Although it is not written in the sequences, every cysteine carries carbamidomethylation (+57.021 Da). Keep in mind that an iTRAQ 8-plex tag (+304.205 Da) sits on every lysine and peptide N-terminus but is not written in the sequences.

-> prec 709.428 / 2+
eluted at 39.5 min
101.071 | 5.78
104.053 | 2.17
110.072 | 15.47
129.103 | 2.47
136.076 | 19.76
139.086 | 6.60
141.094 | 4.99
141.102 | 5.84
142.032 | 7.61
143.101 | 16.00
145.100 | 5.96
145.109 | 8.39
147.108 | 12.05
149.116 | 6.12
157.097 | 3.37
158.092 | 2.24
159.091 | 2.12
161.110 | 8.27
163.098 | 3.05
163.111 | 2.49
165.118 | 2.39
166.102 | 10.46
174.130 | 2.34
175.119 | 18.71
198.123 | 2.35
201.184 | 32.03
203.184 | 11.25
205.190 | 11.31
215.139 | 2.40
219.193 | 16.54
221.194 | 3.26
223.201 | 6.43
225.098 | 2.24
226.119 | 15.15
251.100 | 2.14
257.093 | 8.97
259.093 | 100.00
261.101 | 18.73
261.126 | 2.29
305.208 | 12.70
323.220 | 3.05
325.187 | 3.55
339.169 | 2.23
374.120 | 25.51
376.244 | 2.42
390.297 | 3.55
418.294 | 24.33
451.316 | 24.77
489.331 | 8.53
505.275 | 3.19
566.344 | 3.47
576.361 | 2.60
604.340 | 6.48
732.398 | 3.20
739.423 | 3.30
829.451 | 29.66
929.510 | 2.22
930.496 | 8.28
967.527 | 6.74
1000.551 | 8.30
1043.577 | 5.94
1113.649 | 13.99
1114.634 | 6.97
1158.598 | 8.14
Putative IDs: {"LASYLDK": "very likely, 95%"}
Modifications: only the fixed ones
Theoretical neutral mass: 1416.8438 Da
Backbone bonds with an ion: 6 of 6
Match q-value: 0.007
Measured neutral mass: 1416.841 Da
Interpreted peaks: y1 +K 451.32, y2 +D 566.34, y5 +SYL 929.51, y6 +A 1000.55, b1 +L 418.29, b2 +A 489.33, b3 +S 576.36, b4 +Y 739.42, b6 +LD 967.53, a1 390.30, imm Y 136.08, intact tag 305.21

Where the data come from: Protein digestion was performed with trypsin. Spectra were acquired on Q Exactive.